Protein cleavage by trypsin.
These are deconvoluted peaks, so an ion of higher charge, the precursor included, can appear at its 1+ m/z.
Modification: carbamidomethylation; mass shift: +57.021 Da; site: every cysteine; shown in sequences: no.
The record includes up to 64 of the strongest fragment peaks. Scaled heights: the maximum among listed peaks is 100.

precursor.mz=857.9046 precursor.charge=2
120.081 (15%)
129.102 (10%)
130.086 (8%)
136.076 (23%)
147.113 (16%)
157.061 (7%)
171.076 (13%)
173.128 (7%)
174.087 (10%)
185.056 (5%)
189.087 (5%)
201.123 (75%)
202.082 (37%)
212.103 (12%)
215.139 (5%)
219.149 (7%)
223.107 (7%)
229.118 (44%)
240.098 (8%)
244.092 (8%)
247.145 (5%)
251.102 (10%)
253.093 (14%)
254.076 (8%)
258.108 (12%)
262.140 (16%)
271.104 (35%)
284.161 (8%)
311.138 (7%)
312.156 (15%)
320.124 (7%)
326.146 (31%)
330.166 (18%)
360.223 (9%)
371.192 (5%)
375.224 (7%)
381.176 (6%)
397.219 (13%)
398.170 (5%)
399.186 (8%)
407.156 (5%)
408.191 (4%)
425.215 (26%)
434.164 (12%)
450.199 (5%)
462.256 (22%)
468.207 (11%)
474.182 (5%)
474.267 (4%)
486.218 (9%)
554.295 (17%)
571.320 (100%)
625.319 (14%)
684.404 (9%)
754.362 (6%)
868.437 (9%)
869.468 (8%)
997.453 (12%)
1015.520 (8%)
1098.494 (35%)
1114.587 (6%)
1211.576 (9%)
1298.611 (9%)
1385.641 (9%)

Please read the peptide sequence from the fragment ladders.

Precursor m/z = 857.9046, charge = 2+, neutral mass = 1713.795 Da.

y series (read from the C-terminus; start 19.018, water plus a proton):
y1 147.113: +128.095 = K
y2 262.140: +115.027 = D
y3 375.224: +113.084 = L/I
y4 462.256: +87.032 = S
y5 625.319: +163.063 = Y
y6 754.362: +129.043 = E
y8 997.453: +243.091 = a gap that may be D + Q, or E + N, or G + W (this step gives no order)
y9 1098.494: +101.041 = T
y10 1211.576: +113.082 = L/I
y11 1298.611: +87.035 = S
y12 1385.641: +87.030 = S
Beyond the last y ion, up to the whole peptide (MH+): 329.16 = a stretch that the mass alone does not identify

Here is the b series, read from the N-terminus and starting from a proton (1.007):
b2 229.118: +228.111 = a gap that may be D + L/I, or E + V, or M + P (this step gives no order)
b3 330.166: +101.048 = T

That gives [gap 228.111]TSSLT[gap 243.091]EYSLDK; these steps do not settle the rest. I and L are not distinguished.

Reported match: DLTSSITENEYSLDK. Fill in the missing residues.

DL accounts for the 228.111 gap (calc. 228.111).
EN accounts for the 243.091 gap (calc. 243.086).
Whole peptide: calculated 1713.794 Da, measured 1713.795.

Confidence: high
Fragment matches: y1-H2O at 129.102, y1-NH3 at 130.086, Imm-Y at 136.076, y1 at 147.113, a2 at 201.123, b2 at 229.118, y2 at 262.140, b3-H2O at 312.156, b3 at 330.166, y3 at 375.224, b4-H2O at 399.186, int(NEY) at 407.156, y4 at 462.256, int(TENE) at 474.182, b5-H2O at 486.218, y5 at 625.319, y6 at 754.362, y8 at 997.453, y9 at 1098.494, y10 at 1211.576, y11 at 1298.611, y12 at 1385.641